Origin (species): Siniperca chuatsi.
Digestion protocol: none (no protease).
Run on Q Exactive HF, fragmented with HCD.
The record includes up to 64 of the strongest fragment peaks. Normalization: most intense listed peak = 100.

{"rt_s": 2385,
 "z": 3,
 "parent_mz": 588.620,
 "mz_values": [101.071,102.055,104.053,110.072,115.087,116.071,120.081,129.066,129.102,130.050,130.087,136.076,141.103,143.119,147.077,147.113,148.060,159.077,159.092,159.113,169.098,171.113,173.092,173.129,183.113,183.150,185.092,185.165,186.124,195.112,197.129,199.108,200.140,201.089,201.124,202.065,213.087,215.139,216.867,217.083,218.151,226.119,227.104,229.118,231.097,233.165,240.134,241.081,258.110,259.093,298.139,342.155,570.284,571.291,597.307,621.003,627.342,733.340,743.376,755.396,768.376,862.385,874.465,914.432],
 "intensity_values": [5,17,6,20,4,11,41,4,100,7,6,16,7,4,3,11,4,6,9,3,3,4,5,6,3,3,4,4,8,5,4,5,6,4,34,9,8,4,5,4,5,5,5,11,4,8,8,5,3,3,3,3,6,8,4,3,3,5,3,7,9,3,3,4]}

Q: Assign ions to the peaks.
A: imm. Q = 101.071; imm. E = 102.055; imm. F = 120.081; y1-18 = 129.102; y1-17 = 130.087; y1 = 147.113; y2-18 = 200.140; a2 = 201.124; y2 = 218.151; b2 = 229.118; b5 = 627.342; y6 = 733.340; b6 = 755.396; y12^2 = 768.376; y7 = 862.385

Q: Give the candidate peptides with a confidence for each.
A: DLLREQFEEEQEAK
ID confidence: very strong, 99%
Other contenders: none